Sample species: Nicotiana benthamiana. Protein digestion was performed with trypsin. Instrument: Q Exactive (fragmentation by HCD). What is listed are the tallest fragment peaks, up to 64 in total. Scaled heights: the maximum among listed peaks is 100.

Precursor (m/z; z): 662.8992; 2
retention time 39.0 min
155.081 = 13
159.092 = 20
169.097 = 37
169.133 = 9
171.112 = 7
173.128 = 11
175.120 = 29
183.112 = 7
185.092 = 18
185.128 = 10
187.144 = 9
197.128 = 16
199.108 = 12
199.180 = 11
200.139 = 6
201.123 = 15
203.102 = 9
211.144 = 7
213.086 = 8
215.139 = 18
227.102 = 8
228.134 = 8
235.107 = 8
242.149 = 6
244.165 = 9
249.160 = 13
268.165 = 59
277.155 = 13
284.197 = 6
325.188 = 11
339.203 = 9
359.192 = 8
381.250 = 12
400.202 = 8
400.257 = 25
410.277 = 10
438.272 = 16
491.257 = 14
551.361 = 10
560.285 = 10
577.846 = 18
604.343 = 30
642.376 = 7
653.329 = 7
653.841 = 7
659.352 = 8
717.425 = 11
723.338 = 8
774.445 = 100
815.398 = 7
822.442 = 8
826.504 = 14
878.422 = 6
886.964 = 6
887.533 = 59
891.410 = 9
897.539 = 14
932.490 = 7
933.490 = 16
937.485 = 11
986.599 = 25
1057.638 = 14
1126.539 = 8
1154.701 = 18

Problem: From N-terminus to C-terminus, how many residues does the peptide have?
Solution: The peptide has 13 residues.

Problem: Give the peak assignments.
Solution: 175.120 (y1 +R); 491.257 (y4 +STQ); 604.343 (y5 +I); 717.425 (y6 +I); 774.445 (y7 +G); 887.533 (y8 +L); 986.599 (y9 +V); 1057.638 (y10 +A); 1154.701 (y11 +P); 577.846 (y11(2+)); 171.112 (b2 +GI); 268.165 (b3 +P); 339.203 (b4 +A); 438.272 (b5 +V); 551.361 (b6 +L); 410.277 (a5); 169.097 (internal PA); 173.128 (internal IS-CO); 183.112 (internal IS-H2O); 201.123 (internal IS); 211.144 (internal IP); 284.197 (internal AVL); 381.250 (internal IPAV)

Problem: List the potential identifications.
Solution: GIPAVLGIISTQR
Posterior probability: 99%

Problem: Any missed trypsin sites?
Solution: None present.

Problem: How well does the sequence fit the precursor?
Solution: A theoretical m/z of 662.9010 puts the error at -2.7 ppm.